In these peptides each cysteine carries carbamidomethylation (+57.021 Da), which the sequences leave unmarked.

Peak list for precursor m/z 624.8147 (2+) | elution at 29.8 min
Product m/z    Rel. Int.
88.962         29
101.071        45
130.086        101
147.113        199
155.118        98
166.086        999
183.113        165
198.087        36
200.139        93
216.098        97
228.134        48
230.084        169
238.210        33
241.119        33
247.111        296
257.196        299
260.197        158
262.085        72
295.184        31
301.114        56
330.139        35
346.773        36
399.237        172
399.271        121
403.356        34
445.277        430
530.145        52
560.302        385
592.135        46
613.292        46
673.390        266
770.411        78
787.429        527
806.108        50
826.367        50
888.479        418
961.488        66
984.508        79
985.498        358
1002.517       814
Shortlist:
- VM[Oxidation]NTNIDGQLK - confident, 99%
Chemical formula: C51H89N15O19S; Calculated mass: 1247.6180 Da; Precursor mass error: -2.5 ppm; Bonds covered: 8 of 10; Protein's organism: Schistosoma mansoni; Observed mass: 1247.615 Da; Order not shown by the fragments: V1-M2, G8-Q9
Labelled peaks: 101.071 Q immonium, 130.086 y1-NH3, 147.113 y1, 183.113 b2-CH4SO, 198.087 int NT-H2O, 200.139 int NI-CO, 216.098 int NT, 228.134 int NI, 247.111 b2, 260.197 y2, 262.085 int M[Oxidation]N, 301.114 int DGQ, 330.139 int NTN, 445.277 y4, 560.302 y5, 673.390 y6, 770.411 y7-NH3, 787.429 y7, 888.479 y8, 984.508 y9-H2O, 985.498 y9-NH3, 1002.517 y9

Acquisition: Sample from Schistosoma mansoni. Recorded for this sample: material: esophageal fragment of adult worm; time: adult, 45 days after mouse infection. The proteins had been digested by trypsin. What were the spectra measured on? Q Exactive HF.